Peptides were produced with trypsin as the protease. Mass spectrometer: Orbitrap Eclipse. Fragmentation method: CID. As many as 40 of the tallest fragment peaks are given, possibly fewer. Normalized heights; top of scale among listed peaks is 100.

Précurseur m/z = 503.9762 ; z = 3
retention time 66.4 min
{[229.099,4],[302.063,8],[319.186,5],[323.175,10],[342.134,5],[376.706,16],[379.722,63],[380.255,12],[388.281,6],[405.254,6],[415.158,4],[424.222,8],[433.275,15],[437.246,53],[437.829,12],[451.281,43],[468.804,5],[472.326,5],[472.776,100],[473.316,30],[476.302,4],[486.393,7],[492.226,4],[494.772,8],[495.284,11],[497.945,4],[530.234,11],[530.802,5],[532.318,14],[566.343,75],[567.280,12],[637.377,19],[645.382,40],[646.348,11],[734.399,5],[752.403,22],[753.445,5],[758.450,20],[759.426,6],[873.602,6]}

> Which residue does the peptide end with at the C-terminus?
The residue is lysine (K).

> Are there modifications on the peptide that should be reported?
Yes, modified as follows: a TMTpro tag on the N-terminus and a TMTpro tag on K9.

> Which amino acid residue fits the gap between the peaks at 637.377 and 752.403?
That is a gap of 115.026, so it matches aspartate (D) (residue mass 115.027).

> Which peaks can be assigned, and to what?
- y2 +DK[+304.2071], 566.34
- y3 +A, 637.38
- y4 +D, 752.40
- y4++, 376.71
- b2 +[+304.2071]-GA, 433.28
- y4-H2O, 734.40
- y7-NH3++, 530.80

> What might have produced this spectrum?
[+304.2071]-GAVLIDADK[+304.2071]
Match probability: 0.99

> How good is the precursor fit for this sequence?
The m/z should be 503.9759 in theory, so the error is +0.6 ppm.